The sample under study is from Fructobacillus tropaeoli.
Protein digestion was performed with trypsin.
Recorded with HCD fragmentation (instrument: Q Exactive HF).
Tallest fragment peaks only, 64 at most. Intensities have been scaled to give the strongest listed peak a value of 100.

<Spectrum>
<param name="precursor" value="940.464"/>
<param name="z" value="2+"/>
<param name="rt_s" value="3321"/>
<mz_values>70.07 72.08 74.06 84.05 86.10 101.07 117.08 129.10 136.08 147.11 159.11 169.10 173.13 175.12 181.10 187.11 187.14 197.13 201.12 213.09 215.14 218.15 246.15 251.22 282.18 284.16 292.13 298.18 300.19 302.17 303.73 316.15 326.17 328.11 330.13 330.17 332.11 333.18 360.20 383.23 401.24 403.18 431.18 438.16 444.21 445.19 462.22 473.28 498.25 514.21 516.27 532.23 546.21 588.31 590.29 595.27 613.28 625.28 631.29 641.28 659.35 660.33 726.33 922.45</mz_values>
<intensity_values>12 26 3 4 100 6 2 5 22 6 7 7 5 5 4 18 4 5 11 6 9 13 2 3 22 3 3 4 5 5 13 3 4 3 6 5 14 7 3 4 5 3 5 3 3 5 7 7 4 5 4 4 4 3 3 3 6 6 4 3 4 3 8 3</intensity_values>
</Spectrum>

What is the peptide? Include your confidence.
* VSLTDDVDLPVTYEDAK - 99%

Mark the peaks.
70.07: immonium P | 72.08: immonium V | 74.06: immonium T | 84.05: immonium E-H2O | 86.10: immonium L/I | 129.10: y1-H2O | 136.08: immonium Y | 147.11: y1 | 159.11: a2 | 169.10: b2-H2O | 187.11: b2 | 187.14: internal LT-CO | 197.13: internal PV | 201.12: y2-NH3 | 215.14: internal LT | 218.15: y2 | 282.18: b3-H2O | 298.18: internal PVT | 300.19: b3 | 302.17: internal SLT | 316.15: y3-NH3 | 326.17: internal DLP | 330.13: internal DDV | 330.17: internal LTD | 332.11: internal TDD | 333.18: y3 | 383.23: b4-H2O | 401.24: b4 | 431.18: internal TDDV | 444.21: y4-H2O | 445.19: y4-NH3 | 462.22: y4 | 498.25: b5-H2O | 516.27: b5 | 590.29: internal PVTYE | 613.28: b6-H2O | 625.28: y5 | 631.29: b6 | 726.33: y6 | 922.45: y8

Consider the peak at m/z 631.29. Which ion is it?
That's b6 at m/z 631.29, in other words the first 6 residues (VSLTDD), charge 1+.

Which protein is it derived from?
Oligopeptidase F (R53137_KAKDMLNK_01065, A0ABN9YU91), residues 324 to 340 (other genes whose proteins hold it: 1).

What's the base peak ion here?
The ion immonium L/I accounts for m/z 86.10: the immonium ion of leucine or isoleucine.

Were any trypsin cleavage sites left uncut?
No.